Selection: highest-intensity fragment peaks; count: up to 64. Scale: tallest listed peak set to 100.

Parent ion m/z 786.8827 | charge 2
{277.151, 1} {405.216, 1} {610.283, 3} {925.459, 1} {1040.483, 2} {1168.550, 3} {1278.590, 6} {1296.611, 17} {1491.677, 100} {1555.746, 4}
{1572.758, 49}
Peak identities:
b2	277.151
b3	405.216
y5	610.283
y7	925.459
y8	1040.483
y9	1168.550
y10-H2O	1278.590
y10	1296.611
precursor	1572.758
Best hit: YIQQDTK(hib)GDYQK
Reliability: possible
Neutral mass: 1571.751 Da

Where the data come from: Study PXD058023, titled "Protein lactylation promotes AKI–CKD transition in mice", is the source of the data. The sample analysed here came from Mus musculus. Kidney tissue ground in liquid nitrogen and lysed in 8 M urea with deacetylase inhibitors (NAM, TSA). Proteins reduced with DTT, alkylated with iodoacetamide and digested with trypsin. Lactyl-lysine peptides enriched, analysed by LC-MS/MS on a timsTOF Pro. Sample conditions: material: kidney. Peptides were generated by digestion with trypsin. Spectrometer: timsTOF Pro. The software merged each recognised isotope cluster into one peak at charge 1.